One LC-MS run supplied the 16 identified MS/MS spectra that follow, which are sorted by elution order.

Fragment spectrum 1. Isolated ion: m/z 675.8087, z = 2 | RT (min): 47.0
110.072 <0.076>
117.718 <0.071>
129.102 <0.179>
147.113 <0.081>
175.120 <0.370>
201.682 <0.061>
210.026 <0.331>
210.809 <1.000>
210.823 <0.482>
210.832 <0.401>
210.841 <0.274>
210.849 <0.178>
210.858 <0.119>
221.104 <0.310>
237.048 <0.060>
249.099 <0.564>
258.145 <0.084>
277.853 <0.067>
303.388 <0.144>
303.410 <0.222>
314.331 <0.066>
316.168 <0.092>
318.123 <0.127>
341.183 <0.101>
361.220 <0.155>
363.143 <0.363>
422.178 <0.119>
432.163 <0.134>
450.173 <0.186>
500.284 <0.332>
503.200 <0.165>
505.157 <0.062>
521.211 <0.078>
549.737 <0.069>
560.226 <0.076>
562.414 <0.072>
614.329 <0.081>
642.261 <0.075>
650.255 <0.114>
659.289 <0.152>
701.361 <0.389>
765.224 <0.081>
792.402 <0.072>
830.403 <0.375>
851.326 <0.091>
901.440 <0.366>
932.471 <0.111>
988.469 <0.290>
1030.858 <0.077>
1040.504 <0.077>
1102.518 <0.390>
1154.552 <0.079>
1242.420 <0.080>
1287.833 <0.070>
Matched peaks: 249.099 = b2, 1102.518 = y10, 701.361 = y6, 830.403 = y7, 175.120 = y1, 901.440 = y8, 363.143 = b3, 500.284 = y4, 221.104 = a2, 988.469 = y9, 450.173 = b4, 503.200 = b5-H2O, 432.163 = b4-H2O, 422.178 = a4, 650.255 = b6, 851.326 = b8, 614.329 = y5, 521.211 = b5, 110.072 = Imm-H
Peptide: [-17.0265]-QHNSAESNPVER, probability 99%

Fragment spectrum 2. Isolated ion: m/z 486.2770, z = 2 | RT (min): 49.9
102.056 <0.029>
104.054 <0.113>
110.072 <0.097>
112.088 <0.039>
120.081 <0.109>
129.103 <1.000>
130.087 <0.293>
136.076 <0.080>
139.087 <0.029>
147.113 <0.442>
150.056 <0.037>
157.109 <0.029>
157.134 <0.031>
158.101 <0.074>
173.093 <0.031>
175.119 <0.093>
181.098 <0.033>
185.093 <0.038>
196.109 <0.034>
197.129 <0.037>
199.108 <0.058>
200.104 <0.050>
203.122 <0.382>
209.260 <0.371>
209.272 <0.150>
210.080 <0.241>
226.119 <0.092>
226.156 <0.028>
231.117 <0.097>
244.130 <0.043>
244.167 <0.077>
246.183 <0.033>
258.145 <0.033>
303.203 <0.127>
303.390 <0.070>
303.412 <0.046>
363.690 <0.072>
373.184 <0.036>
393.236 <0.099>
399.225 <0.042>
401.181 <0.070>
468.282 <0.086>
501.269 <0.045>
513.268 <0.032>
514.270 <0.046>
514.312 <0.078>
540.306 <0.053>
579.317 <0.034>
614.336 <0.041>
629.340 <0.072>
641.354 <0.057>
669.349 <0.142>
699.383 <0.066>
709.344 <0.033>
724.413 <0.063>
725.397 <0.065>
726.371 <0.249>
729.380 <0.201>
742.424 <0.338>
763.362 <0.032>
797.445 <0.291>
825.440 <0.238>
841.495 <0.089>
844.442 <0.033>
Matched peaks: 129.103 = y1-H2O, 147.113 = y1, 130.087 = y1-NH3, 797.445 = a7, 726.371 = b6, 825.440 = b7, 669.349 = b5, 303.203 = y3, 120.081 = Imm-F, 393.236 = b3, 110.072 = Imm-H, 363.690 = b6^2, 641.354 = a5, 540.306 = b4, 112.088 = Imm-R-NH3, 579.317 = y5, 246.183 = y2, 709.344 = b6-NH3, 102.056 = Imm-E
Peptide: RVHFEGVK, probability 99%
Another precursor seems to contribute: MVLDRNPK, 2+, precursor 486.77. Ions: 231.117 = b2, 244.167 = y2, 514.312 = y4, 629.340 = y5, 742.424 = y6, 841.495 = y7

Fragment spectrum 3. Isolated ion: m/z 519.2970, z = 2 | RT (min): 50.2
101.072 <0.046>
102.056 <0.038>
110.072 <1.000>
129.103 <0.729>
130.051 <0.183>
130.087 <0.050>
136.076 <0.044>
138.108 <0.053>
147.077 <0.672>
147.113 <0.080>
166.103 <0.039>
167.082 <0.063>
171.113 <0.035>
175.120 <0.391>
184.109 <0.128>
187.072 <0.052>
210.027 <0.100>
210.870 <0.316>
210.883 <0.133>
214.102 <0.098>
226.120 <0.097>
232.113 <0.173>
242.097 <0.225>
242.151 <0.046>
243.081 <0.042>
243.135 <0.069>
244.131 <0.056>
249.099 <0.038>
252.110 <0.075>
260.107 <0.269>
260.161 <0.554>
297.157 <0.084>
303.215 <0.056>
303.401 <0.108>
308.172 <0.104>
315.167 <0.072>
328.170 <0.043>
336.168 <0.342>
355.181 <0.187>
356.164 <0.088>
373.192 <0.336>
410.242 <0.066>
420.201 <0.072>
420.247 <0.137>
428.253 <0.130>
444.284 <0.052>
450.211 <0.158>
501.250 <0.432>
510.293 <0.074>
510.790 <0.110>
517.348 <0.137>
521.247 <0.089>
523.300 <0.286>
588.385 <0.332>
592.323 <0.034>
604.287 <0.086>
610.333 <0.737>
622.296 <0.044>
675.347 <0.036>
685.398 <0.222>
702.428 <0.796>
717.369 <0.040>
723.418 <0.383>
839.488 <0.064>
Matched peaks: 610.333 = y6, 175.120 = y1, 723.418 = y7, 523.300 = y5, 428.253 = b4, 297.157 = b3-H2O, 315.167 = b3, 410.242 = b4-H2O, 187.072 = b2, 592.323 = y6-H2O
Peptide: ADKISPPGPR, probability 90%

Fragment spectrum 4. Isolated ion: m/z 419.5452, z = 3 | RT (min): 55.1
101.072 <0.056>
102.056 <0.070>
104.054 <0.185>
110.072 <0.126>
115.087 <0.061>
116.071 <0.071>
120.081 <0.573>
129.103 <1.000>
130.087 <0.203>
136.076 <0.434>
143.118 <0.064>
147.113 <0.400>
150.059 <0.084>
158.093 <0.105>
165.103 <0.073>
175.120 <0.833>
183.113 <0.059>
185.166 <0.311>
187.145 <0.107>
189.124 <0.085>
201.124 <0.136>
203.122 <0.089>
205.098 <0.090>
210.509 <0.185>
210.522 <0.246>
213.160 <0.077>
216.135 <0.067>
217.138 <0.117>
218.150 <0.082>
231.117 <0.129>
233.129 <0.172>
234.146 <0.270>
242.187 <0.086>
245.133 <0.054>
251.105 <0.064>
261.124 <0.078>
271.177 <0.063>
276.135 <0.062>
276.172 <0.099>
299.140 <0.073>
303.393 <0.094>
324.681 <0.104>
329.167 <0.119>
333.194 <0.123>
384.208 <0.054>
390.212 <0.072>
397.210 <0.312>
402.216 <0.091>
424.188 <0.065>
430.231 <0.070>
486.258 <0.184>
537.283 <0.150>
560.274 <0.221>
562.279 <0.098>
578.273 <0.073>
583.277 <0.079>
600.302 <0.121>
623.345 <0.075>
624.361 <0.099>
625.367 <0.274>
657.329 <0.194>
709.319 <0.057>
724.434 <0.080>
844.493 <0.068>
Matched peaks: 129.103 = y1-H2O, 136.076 = Imm-Y, 147.113 = y1, 397.210 = y3, 234.146 = y2, 560.274 = y4, 130.087 = y1-NH3, 657.329 = y5, 486.258 = b4, 600.302 = b5, 329.167 = y5^2, 242.187 = b2, 583.277 = b5-NH3, 102.056 = Imm-E, 216.135 = y2-H2O, 424.188 = internal-PYY
Peptide: LKEDNPYYSK, probability 99%

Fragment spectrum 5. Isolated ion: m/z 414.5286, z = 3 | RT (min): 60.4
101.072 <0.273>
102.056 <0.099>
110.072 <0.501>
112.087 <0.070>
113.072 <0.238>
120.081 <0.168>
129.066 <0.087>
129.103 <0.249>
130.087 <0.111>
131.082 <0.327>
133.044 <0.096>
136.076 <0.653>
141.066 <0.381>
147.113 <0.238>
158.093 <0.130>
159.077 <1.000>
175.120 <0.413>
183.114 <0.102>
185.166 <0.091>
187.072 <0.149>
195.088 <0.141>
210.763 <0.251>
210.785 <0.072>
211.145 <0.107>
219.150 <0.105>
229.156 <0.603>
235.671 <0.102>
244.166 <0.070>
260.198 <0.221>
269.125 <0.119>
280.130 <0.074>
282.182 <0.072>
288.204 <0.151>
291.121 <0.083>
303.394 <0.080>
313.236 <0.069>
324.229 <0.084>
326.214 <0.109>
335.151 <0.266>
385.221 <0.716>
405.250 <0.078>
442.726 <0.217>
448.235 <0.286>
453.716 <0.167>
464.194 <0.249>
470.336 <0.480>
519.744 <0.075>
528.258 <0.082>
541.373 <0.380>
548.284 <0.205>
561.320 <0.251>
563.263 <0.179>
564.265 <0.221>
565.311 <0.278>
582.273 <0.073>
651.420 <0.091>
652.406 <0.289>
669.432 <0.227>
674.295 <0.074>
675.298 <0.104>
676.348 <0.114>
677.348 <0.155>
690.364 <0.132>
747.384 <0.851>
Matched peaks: 159.077 = a2, 747.384 = y6, 110.072 = Imm-H, 175.120 = y1, 448.235 = y3, 561.320 = y4, 442.726 = y7^2, 288.204 = y2, 187.072 = b2, 690.364 = y5, 158.093 = y1-NH3, 102.056 = Imm-E, 133.044 = Imm-C(cam), 528.258 = y9^2, 519.744 = y9-NH3^2, 112.087 = Imm-R-NH3
Peptide: DANGHGELC[+57.0215]IR, probability 99%
Another precursor seems to contribute: RLDYQVEC[+57.0215]R, 3+, precursor 413.54. Ions: 335.151 = y2, 385.221 = b3, 464.194 = y3, 548.284 = b4, 563.263 = y4, 676.348 = b5

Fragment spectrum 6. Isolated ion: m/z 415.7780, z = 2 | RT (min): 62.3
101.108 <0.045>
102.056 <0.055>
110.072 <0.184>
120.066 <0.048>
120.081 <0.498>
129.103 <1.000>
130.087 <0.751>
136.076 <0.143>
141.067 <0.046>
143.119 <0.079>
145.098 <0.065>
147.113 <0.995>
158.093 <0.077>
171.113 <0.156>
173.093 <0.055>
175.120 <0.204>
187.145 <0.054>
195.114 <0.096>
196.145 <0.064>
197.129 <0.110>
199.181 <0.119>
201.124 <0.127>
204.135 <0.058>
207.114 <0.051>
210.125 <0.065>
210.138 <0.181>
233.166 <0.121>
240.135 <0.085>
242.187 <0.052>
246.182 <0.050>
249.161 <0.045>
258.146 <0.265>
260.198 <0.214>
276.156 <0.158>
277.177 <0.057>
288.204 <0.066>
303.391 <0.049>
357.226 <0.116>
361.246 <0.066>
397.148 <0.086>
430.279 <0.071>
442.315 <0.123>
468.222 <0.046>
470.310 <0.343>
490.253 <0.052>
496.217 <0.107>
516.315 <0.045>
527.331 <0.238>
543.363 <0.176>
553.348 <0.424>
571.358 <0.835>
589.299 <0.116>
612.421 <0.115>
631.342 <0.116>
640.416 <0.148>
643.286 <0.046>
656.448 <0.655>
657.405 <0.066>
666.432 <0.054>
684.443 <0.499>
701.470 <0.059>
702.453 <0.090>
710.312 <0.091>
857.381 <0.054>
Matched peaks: 129.103 = y1-H2O, 147.113 = y1, 571.358 = b5, 130.087 = y1-NH3, 656.448 = a6, 684.443 = b6, 553.348 = b5-H2O, 470.310 = b4, 260.198 = y2, 543.363 = a5, 442.315 = a4, 357.226 = b3, 361.246 = y3, 277.177 = b5-H2O^2, 666.432 = b6-H2O, 242.187 = y2-H2O, 101.108 = Imm-K
Peptide: RVTITLK, probability 95%

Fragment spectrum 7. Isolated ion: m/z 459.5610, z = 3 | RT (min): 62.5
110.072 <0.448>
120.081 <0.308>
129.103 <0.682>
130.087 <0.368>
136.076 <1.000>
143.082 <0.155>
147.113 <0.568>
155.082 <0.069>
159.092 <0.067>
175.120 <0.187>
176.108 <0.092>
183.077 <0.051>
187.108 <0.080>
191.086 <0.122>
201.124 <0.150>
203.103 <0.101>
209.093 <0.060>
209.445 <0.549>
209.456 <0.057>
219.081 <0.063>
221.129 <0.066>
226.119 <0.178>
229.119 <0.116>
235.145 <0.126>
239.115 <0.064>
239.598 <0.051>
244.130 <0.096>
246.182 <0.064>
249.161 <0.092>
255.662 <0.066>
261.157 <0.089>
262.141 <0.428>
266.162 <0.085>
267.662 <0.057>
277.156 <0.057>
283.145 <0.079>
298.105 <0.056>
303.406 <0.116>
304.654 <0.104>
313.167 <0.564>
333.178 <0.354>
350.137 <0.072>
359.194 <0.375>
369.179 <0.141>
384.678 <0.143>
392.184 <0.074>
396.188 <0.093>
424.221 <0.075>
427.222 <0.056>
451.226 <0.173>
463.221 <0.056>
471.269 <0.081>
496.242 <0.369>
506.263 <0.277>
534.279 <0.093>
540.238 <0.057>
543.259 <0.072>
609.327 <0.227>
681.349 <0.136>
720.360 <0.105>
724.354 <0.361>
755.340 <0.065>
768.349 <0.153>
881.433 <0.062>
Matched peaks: 136.076 = Imm-Y, 129.103 = y1-H2O, 147.113 = y1, 110.072 = Imm-H, 262.141 = y2, 496.242 = y4, 130.087 = y1-NH3, 724.354 = y6, 333.178 = y3, 609.327 = y5, 768.349 = b6, 201.124 = internal-LD-CO, 384.678 = b6^2, 229.119 = internal-LD, 244.130 = y2-H2O, 249.161 = internal-LY-CO, 266.162 = b2, 392.184 = internal-DLY, 350.137 = internal-YAD, 881.433 = b7, 540.238 = b4, 277.156 = internal-LY, 463.221 = internal-DLYA
Peptide: HKNC[+57.0215]LDLYADK, probability 99%

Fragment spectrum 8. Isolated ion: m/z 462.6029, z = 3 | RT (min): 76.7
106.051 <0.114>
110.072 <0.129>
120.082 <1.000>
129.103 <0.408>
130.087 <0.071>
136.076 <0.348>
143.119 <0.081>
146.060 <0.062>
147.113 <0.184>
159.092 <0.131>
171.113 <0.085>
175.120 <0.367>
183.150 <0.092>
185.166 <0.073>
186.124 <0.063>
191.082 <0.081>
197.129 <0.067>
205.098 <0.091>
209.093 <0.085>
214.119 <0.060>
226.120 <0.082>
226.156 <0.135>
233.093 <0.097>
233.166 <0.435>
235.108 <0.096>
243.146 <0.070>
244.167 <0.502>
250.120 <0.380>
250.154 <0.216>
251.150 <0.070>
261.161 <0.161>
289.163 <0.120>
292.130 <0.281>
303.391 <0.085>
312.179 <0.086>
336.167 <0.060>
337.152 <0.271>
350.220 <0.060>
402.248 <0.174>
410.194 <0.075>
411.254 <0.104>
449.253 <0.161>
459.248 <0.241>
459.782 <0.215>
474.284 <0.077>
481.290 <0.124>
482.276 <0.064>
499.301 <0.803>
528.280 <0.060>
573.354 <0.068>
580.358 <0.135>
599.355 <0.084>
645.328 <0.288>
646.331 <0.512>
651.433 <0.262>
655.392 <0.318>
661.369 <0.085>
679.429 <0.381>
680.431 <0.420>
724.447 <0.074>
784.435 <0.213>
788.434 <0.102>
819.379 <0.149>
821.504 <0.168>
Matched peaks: 120.082 = Imm-F, 499.301 = y4, 233.166 = a2, 175.120 = y1, 655.392 = y6, 250.154 = y4^2, 784.435 = y7, 402.248 = y3, 261.161 = b2, 481.290 = y4-H2O, 289.163 = y2, 788.434 = b7, 482.276 = y4-NH3
Peptide: FLVNKEGVPINR, probability 99%

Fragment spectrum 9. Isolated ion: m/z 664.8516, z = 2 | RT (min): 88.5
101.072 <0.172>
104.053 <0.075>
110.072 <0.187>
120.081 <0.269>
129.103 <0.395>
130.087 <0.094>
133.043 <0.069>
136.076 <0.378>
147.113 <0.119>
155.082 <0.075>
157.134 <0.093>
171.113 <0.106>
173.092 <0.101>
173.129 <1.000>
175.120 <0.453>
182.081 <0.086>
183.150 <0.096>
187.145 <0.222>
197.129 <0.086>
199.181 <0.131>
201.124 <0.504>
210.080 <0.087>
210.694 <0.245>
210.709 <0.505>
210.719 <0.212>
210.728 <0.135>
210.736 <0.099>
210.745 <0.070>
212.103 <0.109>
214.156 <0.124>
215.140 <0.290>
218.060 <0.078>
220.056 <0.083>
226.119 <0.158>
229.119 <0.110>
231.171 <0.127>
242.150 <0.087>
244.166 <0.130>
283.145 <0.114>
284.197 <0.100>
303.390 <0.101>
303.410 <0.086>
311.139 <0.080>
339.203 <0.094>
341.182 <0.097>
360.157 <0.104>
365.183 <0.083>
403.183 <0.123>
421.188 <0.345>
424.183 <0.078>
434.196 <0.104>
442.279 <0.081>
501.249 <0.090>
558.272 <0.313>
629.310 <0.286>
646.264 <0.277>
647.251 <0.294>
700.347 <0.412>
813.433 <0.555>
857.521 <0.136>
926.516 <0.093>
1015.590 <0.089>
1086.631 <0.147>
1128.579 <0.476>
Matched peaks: 173.129 = a2, 813.433 = y8, 201.124 = b2, 1128.579 = y11, 700.347 = y7, 129.103 = y1-H2O, 558.272 = y5, 629.310 = y6, 226.119 = internal-AGP, 244.166 = y2, 403.183 = b4, 147.113 = y1, 130.087 = y1-NH3, 926.516 = y9, 501.249 = y4, 133.043 = Imm-C(cam)
Peptide: TVSDILAAGPC[+57.0215]PK, probability 99%

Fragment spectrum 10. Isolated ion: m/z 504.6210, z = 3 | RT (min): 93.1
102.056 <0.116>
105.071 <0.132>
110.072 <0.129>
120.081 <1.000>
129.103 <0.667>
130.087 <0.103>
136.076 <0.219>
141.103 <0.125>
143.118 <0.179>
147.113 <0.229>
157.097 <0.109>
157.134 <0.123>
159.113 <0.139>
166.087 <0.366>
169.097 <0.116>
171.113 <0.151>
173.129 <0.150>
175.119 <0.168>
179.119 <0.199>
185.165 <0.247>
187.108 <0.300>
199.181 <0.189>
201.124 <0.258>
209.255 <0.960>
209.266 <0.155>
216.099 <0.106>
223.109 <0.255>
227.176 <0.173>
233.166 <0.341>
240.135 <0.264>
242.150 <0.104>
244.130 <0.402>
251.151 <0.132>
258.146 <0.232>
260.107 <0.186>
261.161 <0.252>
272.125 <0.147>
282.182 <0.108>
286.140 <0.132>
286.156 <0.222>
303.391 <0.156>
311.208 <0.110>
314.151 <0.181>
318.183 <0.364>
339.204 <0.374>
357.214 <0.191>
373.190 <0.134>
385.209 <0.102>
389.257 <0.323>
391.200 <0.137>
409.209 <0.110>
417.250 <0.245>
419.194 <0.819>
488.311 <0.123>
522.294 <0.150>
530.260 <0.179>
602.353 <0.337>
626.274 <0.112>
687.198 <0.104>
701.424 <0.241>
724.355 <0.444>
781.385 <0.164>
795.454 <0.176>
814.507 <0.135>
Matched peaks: 129.103 = y1-H2O, 602.353 = y6, 187.108 = b2, 201.124 = y2-NH3, 701.424 = y7, 147.113 = y1, 530.260 = b5, 159.113 = a2, 814.507 = y8, 169.097 = b2-H2O, 130.087 = y1-NH3
Peptide: VSQSQPALVVGDIAK, probability 90%

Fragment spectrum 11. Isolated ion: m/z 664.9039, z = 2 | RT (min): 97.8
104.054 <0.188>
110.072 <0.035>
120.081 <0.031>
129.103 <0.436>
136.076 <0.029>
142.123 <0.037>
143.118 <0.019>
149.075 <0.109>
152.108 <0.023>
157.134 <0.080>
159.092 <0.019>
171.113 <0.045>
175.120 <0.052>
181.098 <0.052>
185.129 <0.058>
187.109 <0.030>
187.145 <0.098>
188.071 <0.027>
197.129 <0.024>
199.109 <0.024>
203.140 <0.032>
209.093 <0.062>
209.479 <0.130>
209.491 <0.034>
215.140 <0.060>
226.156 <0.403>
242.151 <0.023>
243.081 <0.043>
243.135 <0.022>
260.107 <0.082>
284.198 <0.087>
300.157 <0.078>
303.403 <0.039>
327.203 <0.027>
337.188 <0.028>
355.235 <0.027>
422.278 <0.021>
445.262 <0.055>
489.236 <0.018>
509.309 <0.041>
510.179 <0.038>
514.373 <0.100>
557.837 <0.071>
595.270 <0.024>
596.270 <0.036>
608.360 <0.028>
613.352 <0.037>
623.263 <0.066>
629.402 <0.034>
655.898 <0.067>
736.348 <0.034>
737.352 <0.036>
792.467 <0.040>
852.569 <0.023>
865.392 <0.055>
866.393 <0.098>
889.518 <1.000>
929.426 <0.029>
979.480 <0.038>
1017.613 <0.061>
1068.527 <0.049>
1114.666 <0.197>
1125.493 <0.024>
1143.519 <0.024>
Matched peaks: 889.518 = y7, 226.156 = internal-PK, 1114.666 = y9, 514.373 = y4, 187.145 = a2, 284.198 = a3, 557.837 = y9^2, 655.898 = precursor-H2O^2, 1017.613 = y8, 215.140 = b2, 445.262 = y7^2, 175.120 = y1, 181.098 = internal-TP-H2O, 171.113 = internal-TP-CO, 509.309 = y8^2, 792.467 = y6, 629.402 = y5, 136.076 = Imm-Y, 608.360 = y10^2, 327.203 = internal-TPK, 197.129 = b2-H2O, 199.109 = internal-TP, 422.278 = b4-H2O, 489.236 = internal-PYDI
Peptide: LTPKPYDIILR, probability 99%

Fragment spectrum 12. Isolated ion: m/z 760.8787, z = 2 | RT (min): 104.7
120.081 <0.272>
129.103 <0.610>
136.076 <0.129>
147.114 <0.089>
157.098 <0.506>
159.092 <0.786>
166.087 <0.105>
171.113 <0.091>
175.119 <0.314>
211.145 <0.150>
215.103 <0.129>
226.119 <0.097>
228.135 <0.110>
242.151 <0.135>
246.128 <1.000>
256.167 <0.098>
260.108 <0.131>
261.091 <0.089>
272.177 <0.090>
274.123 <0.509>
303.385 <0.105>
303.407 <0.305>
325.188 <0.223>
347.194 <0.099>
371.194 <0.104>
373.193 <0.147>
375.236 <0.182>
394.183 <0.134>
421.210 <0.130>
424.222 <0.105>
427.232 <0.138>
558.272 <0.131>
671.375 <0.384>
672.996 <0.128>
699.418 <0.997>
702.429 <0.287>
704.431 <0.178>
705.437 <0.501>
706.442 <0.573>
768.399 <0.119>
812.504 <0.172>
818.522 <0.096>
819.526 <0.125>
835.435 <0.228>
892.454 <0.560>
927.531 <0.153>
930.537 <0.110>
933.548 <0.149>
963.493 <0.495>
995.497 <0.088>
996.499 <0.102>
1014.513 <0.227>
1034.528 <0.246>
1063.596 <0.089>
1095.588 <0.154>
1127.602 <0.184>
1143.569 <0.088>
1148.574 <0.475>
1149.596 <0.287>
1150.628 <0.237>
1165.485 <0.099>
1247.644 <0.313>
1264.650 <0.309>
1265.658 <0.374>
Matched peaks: 246.128 = a2, 892.454 = y8, 274.123 = b2, 963.493 = y9, 1148.574 = y11, 175.119 = y1, 1247.644 = y12, 120.081 = Imm-F, 1034.528 = y10, 835.435 = y7, 375.236 = y3, 373.193 = b3, 558.272 = b5, 226.119 = internal-AGP
Peptide: C[+57.0215]IVNAAGPFTDSIR, probability 90%

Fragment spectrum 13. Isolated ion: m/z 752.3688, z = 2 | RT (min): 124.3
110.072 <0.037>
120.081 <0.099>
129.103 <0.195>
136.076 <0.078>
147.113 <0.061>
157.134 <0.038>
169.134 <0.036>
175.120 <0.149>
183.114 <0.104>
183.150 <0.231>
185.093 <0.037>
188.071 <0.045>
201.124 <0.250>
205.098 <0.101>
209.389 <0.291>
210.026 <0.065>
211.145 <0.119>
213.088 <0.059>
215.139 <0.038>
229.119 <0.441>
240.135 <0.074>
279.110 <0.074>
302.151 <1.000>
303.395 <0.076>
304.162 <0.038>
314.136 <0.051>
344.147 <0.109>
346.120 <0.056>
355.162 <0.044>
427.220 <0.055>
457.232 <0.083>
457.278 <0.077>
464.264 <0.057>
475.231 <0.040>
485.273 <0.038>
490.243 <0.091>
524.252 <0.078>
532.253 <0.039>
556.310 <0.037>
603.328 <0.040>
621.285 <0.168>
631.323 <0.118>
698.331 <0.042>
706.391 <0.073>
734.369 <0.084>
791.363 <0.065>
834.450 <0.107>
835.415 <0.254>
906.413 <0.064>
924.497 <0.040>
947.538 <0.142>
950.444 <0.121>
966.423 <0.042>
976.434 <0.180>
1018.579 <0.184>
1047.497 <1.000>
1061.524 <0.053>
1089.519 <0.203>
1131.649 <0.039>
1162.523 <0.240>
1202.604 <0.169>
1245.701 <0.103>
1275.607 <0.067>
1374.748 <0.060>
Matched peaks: 1047.497 = y8, 229.119 = b2, 835.415 = y6, 201.124 = a2, 1162.523 = y9, 621.285 = y4, 175.120 = y1, 950.444 = y7, 344.147 = internal-DID, 490.243 = y3, 734.369 = y5, 457.232 = b4, 524.252 = y8^2, 1275.607 = y10, 427.220 = internal-PDTI, 314.136 = internal-PDT, 304.162 = y2
Peptide: LDIDPDTIMWER, probability 90%

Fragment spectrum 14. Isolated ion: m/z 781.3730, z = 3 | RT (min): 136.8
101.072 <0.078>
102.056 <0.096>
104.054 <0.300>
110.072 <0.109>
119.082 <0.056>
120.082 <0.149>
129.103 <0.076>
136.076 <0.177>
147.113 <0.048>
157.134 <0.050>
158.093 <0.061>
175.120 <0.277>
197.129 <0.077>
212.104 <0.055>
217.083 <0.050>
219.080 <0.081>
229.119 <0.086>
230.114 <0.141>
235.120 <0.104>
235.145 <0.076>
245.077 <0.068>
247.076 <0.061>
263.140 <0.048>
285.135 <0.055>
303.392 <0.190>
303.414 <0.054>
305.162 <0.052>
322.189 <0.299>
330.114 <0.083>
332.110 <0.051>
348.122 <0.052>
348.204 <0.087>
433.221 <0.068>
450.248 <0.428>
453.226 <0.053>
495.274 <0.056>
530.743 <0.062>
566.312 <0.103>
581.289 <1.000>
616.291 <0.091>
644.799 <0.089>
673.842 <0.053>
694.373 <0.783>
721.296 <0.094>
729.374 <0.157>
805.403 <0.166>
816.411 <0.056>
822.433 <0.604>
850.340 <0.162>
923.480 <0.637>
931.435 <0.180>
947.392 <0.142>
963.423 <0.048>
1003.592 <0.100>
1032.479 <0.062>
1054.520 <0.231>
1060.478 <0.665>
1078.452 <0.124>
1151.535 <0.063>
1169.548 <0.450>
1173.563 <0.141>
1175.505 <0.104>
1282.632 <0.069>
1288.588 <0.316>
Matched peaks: 581.289 = y4, 694.373 = y5, 1060.478 = b9, 923.480 = y7, 822.433 = y6, 1169.548 = y9, 450.248 = y3, 1288.588 = b11, 104.054 = Imm-M, 322.189 = y2, 175.120 = y1, 1054.520 = y8, 931.435 = b8, 136.076 = Imm-Y, 805.403 = y6-NH3, 729.374 = b6, 120.082 = Imm-F, 230.114 = internal-TQ, 1173.563 = b10, 110.072 = Imm-H, 235.120 = internal-PH, 566.312 = b5, 102.056 = Imm-E, 616.291 = internal-PHFAY, 644.799 = b11^2, 348.204 = b3, 229.119 = internal-ID, 330.114 = internal-DMT-H2O, 219.080 = internal-DM-CO, 101.072 = Imm-Q, 1282.632 = y10, 245.077 = internal-DE, 433.221 = y3-NH3, 1151.535 = y9-H2O, 1032.479 = a9, 530.743 = b9^2, 247.076 = internal-DM, 158.093 = y1-NH3, 495.274 = b4, 816.411 = b7, 285.135 = internal-HF, 212.104 = internal-TQ-H2O, 453.226 = internal-PHFA, 348.122 = internal-DMT, 305.162 = y2-NH3, 332.110 = internal-SDE, 217.083 = internal-DE-CO
Peptide: IPHFAYSDEIDMTQLMQFR, probability 99%

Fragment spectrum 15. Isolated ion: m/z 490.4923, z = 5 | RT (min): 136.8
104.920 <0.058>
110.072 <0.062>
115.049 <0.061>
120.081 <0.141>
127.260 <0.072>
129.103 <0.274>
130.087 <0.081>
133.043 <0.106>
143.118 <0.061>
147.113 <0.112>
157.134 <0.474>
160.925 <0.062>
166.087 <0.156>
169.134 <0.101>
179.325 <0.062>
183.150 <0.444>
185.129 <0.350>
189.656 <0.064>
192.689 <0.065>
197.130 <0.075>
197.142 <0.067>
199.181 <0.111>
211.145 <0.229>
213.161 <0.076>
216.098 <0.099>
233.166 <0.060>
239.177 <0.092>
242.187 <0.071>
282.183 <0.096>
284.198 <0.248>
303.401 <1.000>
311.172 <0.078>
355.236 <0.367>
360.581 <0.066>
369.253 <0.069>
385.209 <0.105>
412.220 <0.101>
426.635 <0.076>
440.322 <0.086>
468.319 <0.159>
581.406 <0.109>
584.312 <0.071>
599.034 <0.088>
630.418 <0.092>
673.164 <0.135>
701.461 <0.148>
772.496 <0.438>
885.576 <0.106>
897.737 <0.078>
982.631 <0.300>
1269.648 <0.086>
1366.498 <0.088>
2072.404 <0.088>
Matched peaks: 157.134 = a2, 772.496 = y7, 355.236 = b4, 185.129 = b2, 982.631 = y9, 129.103 = y1-H2O, 284.198 = b3, 468.319 = b5, 701.461 = y6, 147.113 = y1, 581.406 = b6, 133.043 = Imm-C(cam), 885.576 = y8, 385.209 = internal-IAAE, 412.220 = internal-TNPV, 282.183 = internal-PIA, 630.418 = y5, 440.322 = a5, 130.087 = y1-NH3, 311.172 = internal-NPV
Peptide: ALVAIITNPVNTC[+57.0215]VPIAAEILKK, probability 99%

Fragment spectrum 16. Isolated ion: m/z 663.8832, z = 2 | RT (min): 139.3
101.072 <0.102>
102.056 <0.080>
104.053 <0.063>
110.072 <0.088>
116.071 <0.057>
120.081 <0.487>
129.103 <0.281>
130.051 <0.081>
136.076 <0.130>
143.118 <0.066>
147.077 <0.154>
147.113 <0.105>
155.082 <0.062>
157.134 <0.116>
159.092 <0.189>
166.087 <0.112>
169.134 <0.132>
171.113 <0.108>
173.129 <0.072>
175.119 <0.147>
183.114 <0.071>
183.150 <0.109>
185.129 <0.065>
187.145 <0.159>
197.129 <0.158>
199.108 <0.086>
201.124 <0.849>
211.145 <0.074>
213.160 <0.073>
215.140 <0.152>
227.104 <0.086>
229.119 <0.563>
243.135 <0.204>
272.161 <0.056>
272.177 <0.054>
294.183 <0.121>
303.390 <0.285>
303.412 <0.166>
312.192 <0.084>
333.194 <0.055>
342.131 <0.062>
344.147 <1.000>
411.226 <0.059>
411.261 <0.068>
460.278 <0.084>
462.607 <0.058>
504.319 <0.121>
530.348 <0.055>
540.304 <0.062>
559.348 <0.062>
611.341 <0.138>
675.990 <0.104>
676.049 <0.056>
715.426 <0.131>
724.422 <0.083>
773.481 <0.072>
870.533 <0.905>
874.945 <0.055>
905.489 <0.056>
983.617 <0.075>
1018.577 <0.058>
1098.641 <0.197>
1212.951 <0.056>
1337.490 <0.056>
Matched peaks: 344.147 = b3, 870.533 = y8, 201.124 = a2, 229.119 = b2, 129.103 = y1-H2O, 1098.641 = y10, 187.145 = internal-TL-CO, 197.129 = internal-TL-H2O, 215.140 = internal-TL, 611.341 = internal-PTLVEA, 294.183 = internal-LPT-H2O, 157.134 = internal-AL-CO, 183.150 = internal-LP-CO, 171.113 = internal-PT-CO, 147.113 = y1, 199.108 = internal-PT, 312.192 = internal-LPT, 460.278 = y4, 102.056 = Imm-E, 983.617 = y9, 211.145 = internal-LP, 213.160 = internal-LV, 773.481 = y7, 411.261 = internal-PTLV, 185.129 = internal-AL, 559.348 = y5, 540.304 = internal-PTLVE
Peptide: DLDLPTLVEALK, probability 99%

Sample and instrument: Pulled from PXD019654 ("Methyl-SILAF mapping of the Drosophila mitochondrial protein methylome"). Sampled organism(s): Drosophila melanogaster. Proteins were digested with trypsin. The data were collected using HCD fragmentation.